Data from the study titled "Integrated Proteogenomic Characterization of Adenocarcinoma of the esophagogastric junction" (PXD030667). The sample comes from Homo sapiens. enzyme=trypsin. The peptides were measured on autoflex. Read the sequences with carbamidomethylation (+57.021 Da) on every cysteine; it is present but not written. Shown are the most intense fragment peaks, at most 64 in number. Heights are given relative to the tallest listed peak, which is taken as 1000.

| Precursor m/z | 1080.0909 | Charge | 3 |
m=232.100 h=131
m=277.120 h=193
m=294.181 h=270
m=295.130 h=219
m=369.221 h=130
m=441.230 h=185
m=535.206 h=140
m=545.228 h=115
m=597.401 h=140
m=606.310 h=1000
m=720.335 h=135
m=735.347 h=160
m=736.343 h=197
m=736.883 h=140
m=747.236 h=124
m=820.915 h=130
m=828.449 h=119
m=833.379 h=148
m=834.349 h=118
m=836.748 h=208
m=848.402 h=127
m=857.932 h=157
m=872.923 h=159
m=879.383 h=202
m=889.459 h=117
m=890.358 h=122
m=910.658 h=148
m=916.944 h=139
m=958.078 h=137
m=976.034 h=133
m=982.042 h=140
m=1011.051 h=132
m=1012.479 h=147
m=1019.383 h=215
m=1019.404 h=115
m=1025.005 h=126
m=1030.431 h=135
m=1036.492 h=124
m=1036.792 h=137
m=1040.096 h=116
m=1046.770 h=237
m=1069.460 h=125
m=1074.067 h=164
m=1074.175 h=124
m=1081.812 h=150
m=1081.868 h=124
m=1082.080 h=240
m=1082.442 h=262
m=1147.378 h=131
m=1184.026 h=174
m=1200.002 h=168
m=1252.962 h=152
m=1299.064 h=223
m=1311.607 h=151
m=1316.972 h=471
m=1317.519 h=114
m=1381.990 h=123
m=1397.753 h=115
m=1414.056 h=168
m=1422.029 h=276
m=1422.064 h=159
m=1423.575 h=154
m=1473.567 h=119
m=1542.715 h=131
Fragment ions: 277.120 b2 | 295.130 y2 | 535.206 b4 | 606.310 y5 | 735.347 y6 | 879.383 b7 | 1074.067 prec-H2O³⁺ | 1316.972 b22²⁺ | 1422.029 b24²⁺ | 1423.575 b25-H3PO4²⁺
Potential peptides:
1. FEEESKEPVADEEEEDS[Phospho]DDDVEPITEF: 0.80
2. anything else: 0.20